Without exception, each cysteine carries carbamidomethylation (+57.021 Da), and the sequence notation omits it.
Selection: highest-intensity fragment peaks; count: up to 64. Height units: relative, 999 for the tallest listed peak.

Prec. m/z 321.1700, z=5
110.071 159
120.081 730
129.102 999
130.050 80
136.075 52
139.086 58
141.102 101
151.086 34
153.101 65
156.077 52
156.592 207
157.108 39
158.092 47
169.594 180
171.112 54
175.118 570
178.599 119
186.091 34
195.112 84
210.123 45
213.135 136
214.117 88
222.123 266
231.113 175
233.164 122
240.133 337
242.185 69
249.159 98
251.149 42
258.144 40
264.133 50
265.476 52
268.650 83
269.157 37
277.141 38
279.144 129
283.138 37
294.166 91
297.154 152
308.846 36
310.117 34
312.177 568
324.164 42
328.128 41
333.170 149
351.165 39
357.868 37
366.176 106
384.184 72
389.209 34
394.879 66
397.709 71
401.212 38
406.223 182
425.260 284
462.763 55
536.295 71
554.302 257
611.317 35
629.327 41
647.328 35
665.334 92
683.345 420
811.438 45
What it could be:
  EKGSEFLKEELHR (confidence 99%)
Chemical formula: C70H112N20O23
Monoisotopic mass: 1600.8209 Da
Backbone bonds with an ion: 9 of 12
Protein: Guanine nucleotide exchange factor for Rab-3A (RAB3IL1, Q8TBN0)
Taxon: Homo sapiens
Neutral mass: 1600.814 Da
Assignments:
y1 175.118
y2 312.177
y2 2+ 156.592
y3 425.260
y3 2+ 213.135
y4 554.302
y5 683.345
y6 811.438
y6 2+ 406.223
y7 2+ 462.763
y7 3+ 308.846
y8 2+ 536.295
y8 3+ 357.868
b2 258.144
y1-H2O 157.108
y1-NH3 158.092
y2-H2O 294.166
y4-H2O 2+ 268.650
y5-H2O 665.334
y5-H2O 2+ 333.170
y6-NH3 2+ 397.709
b2-H2O 240.133
b3-H2O 297.154
b4-H2O 384.184
prec 4+ 401.212
LK internal 242.185
LH internal 251.149
imm(H) 110.071
imm(F) 120.081

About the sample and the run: The origin of the sample is Homo sapiens. The enzyme used for digestion was trypsin. The method of fragmentation was HCD.